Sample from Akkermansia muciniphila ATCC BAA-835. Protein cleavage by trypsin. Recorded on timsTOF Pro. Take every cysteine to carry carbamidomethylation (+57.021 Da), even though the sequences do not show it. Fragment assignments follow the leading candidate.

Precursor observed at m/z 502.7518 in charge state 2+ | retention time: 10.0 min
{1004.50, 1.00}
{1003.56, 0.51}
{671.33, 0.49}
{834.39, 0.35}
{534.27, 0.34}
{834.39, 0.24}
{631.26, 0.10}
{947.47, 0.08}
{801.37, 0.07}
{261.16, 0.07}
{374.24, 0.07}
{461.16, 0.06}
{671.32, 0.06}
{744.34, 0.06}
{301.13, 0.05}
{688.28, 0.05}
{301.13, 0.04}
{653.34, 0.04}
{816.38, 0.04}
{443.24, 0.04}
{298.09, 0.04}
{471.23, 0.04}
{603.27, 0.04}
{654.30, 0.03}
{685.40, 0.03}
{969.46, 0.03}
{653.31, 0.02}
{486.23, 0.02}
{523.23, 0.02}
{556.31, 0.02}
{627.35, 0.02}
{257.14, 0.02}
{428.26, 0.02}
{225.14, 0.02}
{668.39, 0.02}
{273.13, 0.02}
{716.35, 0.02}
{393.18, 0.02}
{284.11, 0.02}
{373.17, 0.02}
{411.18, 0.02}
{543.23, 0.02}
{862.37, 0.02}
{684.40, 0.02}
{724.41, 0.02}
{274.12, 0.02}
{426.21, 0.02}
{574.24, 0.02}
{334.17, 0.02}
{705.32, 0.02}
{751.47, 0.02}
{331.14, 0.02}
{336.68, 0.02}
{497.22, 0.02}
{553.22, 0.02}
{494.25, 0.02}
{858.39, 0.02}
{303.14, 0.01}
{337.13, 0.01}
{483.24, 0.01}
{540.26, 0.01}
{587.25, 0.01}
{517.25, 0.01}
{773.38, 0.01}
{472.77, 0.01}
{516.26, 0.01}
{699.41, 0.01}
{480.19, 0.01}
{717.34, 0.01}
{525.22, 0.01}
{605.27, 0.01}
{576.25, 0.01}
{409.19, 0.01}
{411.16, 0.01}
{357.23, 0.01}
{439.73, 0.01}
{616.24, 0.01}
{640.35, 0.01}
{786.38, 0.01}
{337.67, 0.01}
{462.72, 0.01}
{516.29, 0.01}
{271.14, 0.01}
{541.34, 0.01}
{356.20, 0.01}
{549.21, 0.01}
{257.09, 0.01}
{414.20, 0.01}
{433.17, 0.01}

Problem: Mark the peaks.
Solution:
261.16,y3
374.24,y4
534.27,y5
671.33,y6
834.39,y7
947.47,y8
334.17,b3
471.23,b4
631.26,b5
744.34,b6
801.37,b7
858.39,b8
654.30,y6-NH3
443.24,a4
603.27,a5
716.35,a6
773.38,a7
1004.50,precursor
574.24,int(LYHC)

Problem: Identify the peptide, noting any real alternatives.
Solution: GLYHCLGGK, probability 99%

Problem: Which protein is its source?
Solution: Recombination protein RecR (recR, B2UKM6), residues 106 to 114.

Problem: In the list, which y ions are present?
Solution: y3, y4, y5, y6, y7 and y8.

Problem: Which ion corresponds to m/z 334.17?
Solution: mz=334.17; ion=b3; description=the first 3 residues (GLY), charge 1+

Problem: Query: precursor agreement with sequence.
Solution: Referenced to the computed m/z of 502.7527, the error is -1.9 ppm.